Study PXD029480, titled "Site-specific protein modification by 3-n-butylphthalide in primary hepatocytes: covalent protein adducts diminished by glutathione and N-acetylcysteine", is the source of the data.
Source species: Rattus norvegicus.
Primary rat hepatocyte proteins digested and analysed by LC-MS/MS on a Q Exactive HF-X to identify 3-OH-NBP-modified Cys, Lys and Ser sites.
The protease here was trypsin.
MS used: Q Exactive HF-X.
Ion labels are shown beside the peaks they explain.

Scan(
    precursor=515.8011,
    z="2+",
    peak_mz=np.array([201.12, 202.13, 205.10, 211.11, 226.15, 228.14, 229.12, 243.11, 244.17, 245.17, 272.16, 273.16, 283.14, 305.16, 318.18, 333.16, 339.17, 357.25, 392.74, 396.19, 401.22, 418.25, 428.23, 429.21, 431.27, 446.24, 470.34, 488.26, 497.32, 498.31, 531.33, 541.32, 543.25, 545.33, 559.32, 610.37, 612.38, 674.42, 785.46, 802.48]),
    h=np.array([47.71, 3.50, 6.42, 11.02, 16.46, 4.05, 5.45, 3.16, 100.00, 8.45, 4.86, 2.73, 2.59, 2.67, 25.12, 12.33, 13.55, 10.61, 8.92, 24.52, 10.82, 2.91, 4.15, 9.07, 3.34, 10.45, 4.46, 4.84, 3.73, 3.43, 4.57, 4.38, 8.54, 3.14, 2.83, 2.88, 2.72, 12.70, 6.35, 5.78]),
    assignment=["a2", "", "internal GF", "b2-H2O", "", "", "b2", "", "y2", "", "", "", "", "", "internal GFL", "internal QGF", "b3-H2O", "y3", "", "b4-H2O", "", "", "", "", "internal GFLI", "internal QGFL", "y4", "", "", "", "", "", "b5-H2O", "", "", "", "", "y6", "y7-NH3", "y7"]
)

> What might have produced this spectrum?
EVQGFLIPK
Certainty: 99%
Alternative assignments: none in contention

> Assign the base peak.
It is y2 at m/z 244.17: the last 2 residues (PK), charge 1+.

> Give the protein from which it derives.
Cytochrome P450 2D3 (Cyp2d3, P12938), residues 386 to 394; it is shared, with other genes numbering 1.